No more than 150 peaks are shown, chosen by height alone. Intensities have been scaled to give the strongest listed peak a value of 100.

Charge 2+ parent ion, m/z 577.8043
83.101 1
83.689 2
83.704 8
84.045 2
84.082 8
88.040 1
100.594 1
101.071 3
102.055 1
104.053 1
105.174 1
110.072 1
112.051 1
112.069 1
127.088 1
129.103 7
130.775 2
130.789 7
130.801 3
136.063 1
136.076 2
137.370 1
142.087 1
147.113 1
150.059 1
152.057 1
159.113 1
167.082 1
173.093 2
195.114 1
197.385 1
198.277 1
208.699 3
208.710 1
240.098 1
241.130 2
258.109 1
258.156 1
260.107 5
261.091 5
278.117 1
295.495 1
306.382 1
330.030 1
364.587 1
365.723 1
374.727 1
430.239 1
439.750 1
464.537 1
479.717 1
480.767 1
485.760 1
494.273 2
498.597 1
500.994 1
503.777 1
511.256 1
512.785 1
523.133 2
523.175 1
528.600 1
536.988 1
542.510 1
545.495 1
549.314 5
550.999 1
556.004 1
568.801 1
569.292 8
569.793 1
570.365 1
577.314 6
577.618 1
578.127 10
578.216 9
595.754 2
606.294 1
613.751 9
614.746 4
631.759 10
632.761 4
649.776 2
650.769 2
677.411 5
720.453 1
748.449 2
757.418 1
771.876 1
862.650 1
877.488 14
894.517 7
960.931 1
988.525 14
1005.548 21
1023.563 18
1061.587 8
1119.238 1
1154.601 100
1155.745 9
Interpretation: TRYKKAEQM
Confidence in the match: 99%
PTMs: none
Chemical formula: C49H83N15O15S
Bonds covered: 6 of 8
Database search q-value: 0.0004
Source protein: Pre-mRNA-processing factor 40 homolog A (PRPF40A, O75400)
Protein positions: 481-489
Precursor neutral mass: 1153.594 Da
Fragment assignments: {"150.059": "y1", "278.117": "y2", "606.294": "y5", "258.156": "b2", "549.314": "b4", "677.411": "b5", "748.449": "b6", "374.727": "b6(2+)", "877.488": "b7", "1005.548": "b8", "260.107": "y2-H2O", "261.091": "y2-NH3", "241.130": "b2-NH3", "365.723": "b6-H2O(2+)", "430.239": "b7-H2O(2+)", "988.525": "b8-NH3", "494.273": "b8-H2O(2+)", "720.453": "a6", "568.801": "parent-H2O(2+)", "569.292": "parent-NH3(2+)", "1154.601": "parent", "84.045": "imm. E-H2O", "84.082": "imm. K-NH3", "101.071": "imm. Q", "102.055": "imm. E", "104.053": "imm. M", "136.076": "imm. Y", "569.793": "parent-NH3(2+) isotope"}

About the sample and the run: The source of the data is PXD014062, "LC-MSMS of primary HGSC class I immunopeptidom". The specimen is from Homo sapiens. The sample: material: ovarian tumor tissue; clinical group: high-grade serous ovarian carcinoma; extract: MHC class I immunoprecipitated peptides (W6/32). Proteolytic digestion was not part of the sample preparation. MS used: Q Exactive HF.